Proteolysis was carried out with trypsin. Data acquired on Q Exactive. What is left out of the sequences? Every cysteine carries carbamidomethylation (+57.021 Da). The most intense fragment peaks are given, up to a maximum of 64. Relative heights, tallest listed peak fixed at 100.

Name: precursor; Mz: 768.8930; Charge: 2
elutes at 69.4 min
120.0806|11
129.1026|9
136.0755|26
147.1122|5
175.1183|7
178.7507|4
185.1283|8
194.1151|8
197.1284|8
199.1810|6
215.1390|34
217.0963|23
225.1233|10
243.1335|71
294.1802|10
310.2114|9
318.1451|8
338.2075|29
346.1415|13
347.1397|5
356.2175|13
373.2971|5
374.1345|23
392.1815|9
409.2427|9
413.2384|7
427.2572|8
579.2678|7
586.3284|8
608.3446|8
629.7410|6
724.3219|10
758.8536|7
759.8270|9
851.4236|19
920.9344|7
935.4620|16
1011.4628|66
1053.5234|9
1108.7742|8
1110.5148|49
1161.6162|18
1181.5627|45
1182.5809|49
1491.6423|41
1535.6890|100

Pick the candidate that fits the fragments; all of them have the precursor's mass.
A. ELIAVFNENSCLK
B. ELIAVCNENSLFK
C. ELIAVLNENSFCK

Candidate B.

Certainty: high, 99%
Labelled peaks:
m/z 147.11: y1
m/z 294.18: y2
m/z 608.34: y5
m/z 851.42: y7
m/z 1011.46: y8
m/z 1110.51: y9
m/z 1181.56: y10
m/z 243.13: b2
m/z 356.22: b3
m/z 427.26: b4
m/z 129.10: y1-18
m/z 225.12: b2-18
m/z 338.21: b3-18
m/z 409.24: b4-18
m/z 215.14: a2
m/z 185.13: internal-IA
m/z 120.08: F immonium